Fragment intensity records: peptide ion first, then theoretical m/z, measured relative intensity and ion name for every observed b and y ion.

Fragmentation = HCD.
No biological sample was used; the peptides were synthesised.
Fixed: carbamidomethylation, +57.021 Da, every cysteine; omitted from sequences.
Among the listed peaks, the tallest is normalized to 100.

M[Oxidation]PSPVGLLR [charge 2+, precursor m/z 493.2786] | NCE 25
175.1190|44.1 (y1)
245.0954|56.2 (b2)
288.2030|21.0 (y2)
327.7185|9.9 (y6(2+))
332.1275|24.7 (b3)
371.2345|18.2 (y7(2+))
419.7609|18.0 (y8(2+))
458.3085|30.3 (y4)
528.2487|18.8 (b5)
654.4297|100.0 (y6)
741.4617|49.1 (y7)
838.5145|23.9 (y8)

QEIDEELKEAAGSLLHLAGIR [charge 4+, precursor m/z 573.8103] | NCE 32
175.1190|6.8 (y1)
258.1085|10.4 (b2)
333.7059|50.8 (y6(2+))
345.2245|12.7 (y3)
390.2480|14.0 (y7(2+))
416.2616|47.4 (y4)
446.7900|5.2 (y8(2+))
479.2842|20.3 (y14(3+))
490.3060|9.1 (y9(2+))
516.9789|14.6 (y15(3+))
518.8167|33.0 (y10(2+))
529.3456|54.8 (y5)
554.3353|48.7 (y11(2+))
559.9930|10.5 (y16(3+))
589.8538|41.4 (y12(2+))
603.0073|33.6 (y17(3+))
641.3495|100.0 (y18(3+))
654.3751|49.4 (y13(2+))
666.4045|55.4 (y6)
679.0443|46.0 (y19(3+))
718.4226|24.4 (y14(2+))
722.0585|11.1 (y20(3+))
774.9647|8.0 (y15(2+))
779.4886|17.8 (y7)
857.3887|4.0 (b7)
892.5727|4.2 (y8)
904.0073|2.4 (y17(2+))
961.5208|3.5 (y18(2+))
1036.6262|5.0 (y10)

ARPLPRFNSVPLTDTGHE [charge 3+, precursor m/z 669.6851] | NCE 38
148.0604|33.9 (y1)
228.1455|36.2 (b2)
268.1712|2.5 (b5(2+))
285.1194|70.7 (y2)
342.1408|19.3 (y3)
346.2217|7.2 (b6(2+))
438.2823|13.7 (b4)
443.1885|21.1 (y4)
476.7774|4.5 (b8(2+))
520.2934|19.8 (b9(2+))
558.2155|5.0 (y5)
569.8276|36.1 (b10(2+))
618.3540|7.5 (b11(2+))
659.2631|8.0 (y6)
674.8961|23.9 (b12(2+))
725.4199|11.5 (b13(2+))
772.3472|3.4 (y7)
782.9333|100.0 (b14(2+))
833.4572|11.0 (b15(2+))
861.9680|40.6 (b16(2+))
869.4000|11.2 (y8)
890.4548|4.1 (y16(2+))

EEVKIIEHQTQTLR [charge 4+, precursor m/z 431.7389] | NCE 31
175.1190|44.1 (y1)
195.1290|2.1 (y3(2+))
259.0925|3.4 (b2)
288.2030|44.0 (y2)
338.1772|1.3 (y8(3+))
358.1609|1.0 (b3)
373.7114|2.3 (y6(2+))
389.2507|100.0 (y3)
442.2408|22.5 (y7(2+))
456.2649|6.8 (y11(3+))
506.7621|10.6 (y8(2+))
517.3093|15.6 (y4)
532.3019|13.7 (y13(3+))
553.7957|2.2 (b9(2+))
563.3042|30.9 (y9(2+))
604.3195|17.5 (b10(2+))
618.3569|20.8 (y5)
619.8462|18.2 (y10(2+))
668.3488|2.0 (b11(2+))
683.8937|4.3 (y11(2+))
746.4155|18.6 (y6)
883.4744|3.8 (y7)
1012.5170|2.4 (y8)

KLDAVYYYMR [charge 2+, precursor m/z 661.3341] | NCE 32
175.1190|11.6 (y1)
242.1863|9.4 (b2)
306.1594|3.0 (y2)
357.2133|10.5 (b3)
428.2504|3.9 (b4)
469.2228|6.2 (y3)
527.3188|6.1 (b5)
632.2861|15.8 (y4)
690.3821|3.1 (b6)
795.3494|53.5 (y5)
853.4454|2.3 (b7)
894.4178|29.3 (y6)
965.4550|44.8 (y7)
1016.5088|1.4 (b8)
1080.4819|100.0 (y8)
1193.5659|53.4 (y9)

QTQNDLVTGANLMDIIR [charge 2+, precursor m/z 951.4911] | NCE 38
175.1190|49.0 (y1)
230.1135|19.9 (b2)
288.2030|12.5 (y2)
401.2871|68.9 (y3)
516.3140|13.3 (y4)
647.3545|12.8 (y5)
760.4386|8.7 (y6)
874.4815|13.1 (y7)
945.5186|11.4 (y8)
1002.5401|48.6 (y9)
1103.5878|100.0 (y10)
1202.6561|41.4 (y11)
1315.7402|18.8 (y12)
1430.7672|10.4 (y13)
1544.8101|5.4 (y14)

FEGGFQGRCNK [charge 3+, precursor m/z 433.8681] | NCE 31
147.1128|7.3 (y1)
261.1557|3.1 (y2)
277.1183|12.3 (b2)
317.6581|0.8 (y5(2+))
381.6874|7.7 (y6(2+))
421.1864|3.1 (y3)
455.2216|14.9 (y7(2+))
483.7323|13.7 (y8(2+))
512.2431|100.0 (y9(2+))
576.7643|28.4 (y10(2+))
634.3090|33.4 (y5)
762.3676|20.2 (y6)
909.4360|2.3 (y7)
966.4574|1.1 (y8)
1023.4789|1.0 (y9)

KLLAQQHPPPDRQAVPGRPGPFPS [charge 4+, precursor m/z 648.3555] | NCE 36
203.1026|16.1 (y2)
242.1863|2.9 (b2)
277.6867|0.5 (b5(2+))
350.1711|0.4 (y3)
355.2704|2.1 (b3)
410.2454|3.3 (b7(2+))
426.3075|1.2 (b4)
447.2238|0.4 (y4)
456.2403|2.4 (y9(2+))
458.7718|0.7 (b8(2+))
527.6267|0.5 (b14(3+))
554.3661|2.4 (b5)
558.9619|3.9 (y16(3+))
591.3128|12.3 (y17(3+))
601.2980|3.9 (y6)
613.3380|0.5 (b11(2+))
636.9991|2.3 (y18(3+))
682.4246|5.6 (b6)
683.3729|14.5 (y13(2+))
691.3886|5.7 (b12(2+))
722.3715|0.9 (y20(3+))
740.8864|0.8 (y14(2+))
746.0505|8.5 (y21(3+))
783.7452|18.9 (y22(3+))
789.4128|14.7 (y15(2+))
790.9364|1.6 (b14(2+))
796.7731|2.5 (b22(3+))
814.4206|0.9 (y8)
819.4835|7.9 (b7)
821.4399|12.8 (y23(3+))
837.9391|38.4 (y16(2+))
840.4706|1.5 (b15(2+))
886.4656|100.0 (y17(2+))
911.4734|12.9 (y9)
954.9950|10.6 (y18(2+))
1010.5418|2.2 (y10)
1019.0243|3.1 (y19(2+))
1081.5789|1.1 (y11)
1083.0536|1.0 (y20(2+))
1118.5721|2.1 (y21(2+))
1209.6375|1.3 (y12)

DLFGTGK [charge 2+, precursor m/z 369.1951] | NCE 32
147.1128|17.8 (y1)
204.1343|56.5 (y2)
229.1183|18.9 (b2)
255.1396|2.8 (y5(2+))
305.1819|33.4 (y3)
311.6816|0.6 (y6(2+))
362.2034|66.1 (y4)
509.2718|100.0 (y5)
622.3559|1.2 (y6)

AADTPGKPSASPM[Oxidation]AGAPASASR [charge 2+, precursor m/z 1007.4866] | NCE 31
143.0815|5.5 (b2)
175.1190|7.0 (y1)
258.1085|15.3 (b3)
359.1561|16.9 (b4)
513.2303|3.7 (b6)
588.3100|27.5 (y6)
641.3253|10.2 (b7)
659.3471|4.3 (y7)
687.3275|10.4 (y15(2+))
716.3686|7.3 (y8)
738.3781|3.6 (b8)
751.3750|7.1 (y16(2+))
787.4057|6.6 (y9)
825.4101|6.2 (b9)
828.4121|47.6 (y18(2+))
878.9360|26.3 (y19(2+))
896.4472|4.7 (b10)
983.4792|5.6 (b11)
1031.4939|20.1 (y11)
1118.5259|15.6 (y12)
1189.5630|5.5 (y13)
1276.5950|3.4 (y14)
1355.6260|6.3 (b15)
1373.6478|100.0 (y15)
1558.7642|4.4 (y17)
1655.8170|6.6 (y18)

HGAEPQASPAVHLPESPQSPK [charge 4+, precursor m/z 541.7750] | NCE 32
147.1128|35.0 (y1)
195.0876|5.3 (b2)
244.1656|32.3 (y2)
266.1248|22.1 (b3)
310.6430|38.5 (b6(2+))
331.1976|15.8 (y3)
346.1616|24.0 (b7(2+))
395.1674|100.0 (b4)
435.2218|21.9 (y8(2+))
462.9174|17.0 (y13(3+))
491.7638|5.4 (y9(2+))
492.2201|14.2 (b5)
523.2567|18.2 (b11(2+))
556.3090|14.4 (y5)
558.2933|6.6 (y16(3+))
560.2933|23.4 (y10(2+))
569.2812|8.1 (b17(3+))
609.8275|7.8 (y11(2+))
620.2787|54.7 (b6)
643.3409|16.5 (y6)
645.3461|11.8 (y12(2+))
648.3282|18.9 (b13(2+))
691.3158|27.9 (b7)
693.8724|89.4 (y13(2+))
737.3884|27.1 (y14(2+))
772.3835|6.3 (y7)
772.9070|25.9 (y15(2+))
869.4363|92.9 (y8)
982.5204|23.5 (y9)
1119.5793|15.6 (y10)

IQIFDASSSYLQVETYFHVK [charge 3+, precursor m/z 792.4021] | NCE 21
147.1128|1.4 (y1)
242.1499|73.3 (b2)
246.1812|1.8 (y2)
355.2340|20.1 (b3)
383.2401|2.6 (y3)
502.3024|2.9 (b4)
511.7689|1.1 (y8(2+))
530.3085|3.3 (y4)
617.3293|2.4 (b5)
632.3402|0.8 (y10(2+))
688.3665|2.2 (b6)
693.3719|2.5 (y5)
713.8719|0.6 (y11(2+))
757.3879|1.9 (y12(2+))
775.3985|0.9 (b7)
794.4196|4.3 (y6)
800.9039|2.8 (y13(2+))
844.4199|7.8 (y14(2+))
879.9385|6.5 (y15(2+))
923.4622|9.8 (y7)
937.4520|21.9 (y16(2+))
1010.9862|62.3 (y17(2+))
1022.5306|5.9 (y8)
1067.5282|100.0 (y18(2+))
1112.5259|1.8 (b10)
1115.0468|0.8 (b19(2+))
1131.5575|3.4 (y19(2+))
1150.5891|3.7 (y9)
1263.6732|2.1 (y10)
1353.6685|1.0 (b12)
1426.7366|0.8 (y11)
1513.7686|1.3 (y12)